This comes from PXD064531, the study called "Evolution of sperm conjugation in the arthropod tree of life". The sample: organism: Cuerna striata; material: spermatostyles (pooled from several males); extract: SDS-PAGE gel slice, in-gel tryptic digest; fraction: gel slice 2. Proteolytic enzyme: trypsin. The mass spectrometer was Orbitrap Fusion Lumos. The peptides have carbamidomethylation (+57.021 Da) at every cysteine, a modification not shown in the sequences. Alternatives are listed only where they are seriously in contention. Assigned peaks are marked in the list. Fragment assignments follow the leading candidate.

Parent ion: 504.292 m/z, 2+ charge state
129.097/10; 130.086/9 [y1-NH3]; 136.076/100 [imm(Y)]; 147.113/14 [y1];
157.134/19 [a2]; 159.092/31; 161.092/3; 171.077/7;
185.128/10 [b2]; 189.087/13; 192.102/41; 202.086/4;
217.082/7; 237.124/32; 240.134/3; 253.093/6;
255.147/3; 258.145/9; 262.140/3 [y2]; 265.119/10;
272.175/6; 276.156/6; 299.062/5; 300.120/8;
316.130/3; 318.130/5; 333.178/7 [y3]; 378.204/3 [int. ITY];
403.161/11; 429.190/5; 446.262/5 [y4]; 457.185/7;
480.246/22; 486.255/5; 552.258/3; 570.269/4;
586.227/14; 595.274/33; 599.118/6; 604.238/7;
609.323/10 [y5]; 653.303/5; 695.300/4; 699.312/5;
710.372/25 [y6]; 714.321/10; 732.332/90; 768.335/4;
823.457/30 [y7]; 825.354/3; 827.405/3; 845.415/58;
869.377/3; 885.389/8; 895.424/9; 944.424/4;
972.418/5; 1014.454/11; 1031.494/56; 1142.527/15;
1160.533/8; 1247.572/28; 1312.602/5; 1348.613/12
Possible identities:
1. AIITYLADK - 99%
Explained intensity: 26%
Further peaks fit a co-eluting peptide: YTSEWLHDGFEK/3 at m/z 504.57, with b2 265.119 | y2 276.156 | y4 480.246 | y5 595.274 | y6 732.332 | y7 845.415 | y8 1031.494 | y9 1160.533 | y10 1247.572 | y11 1348.613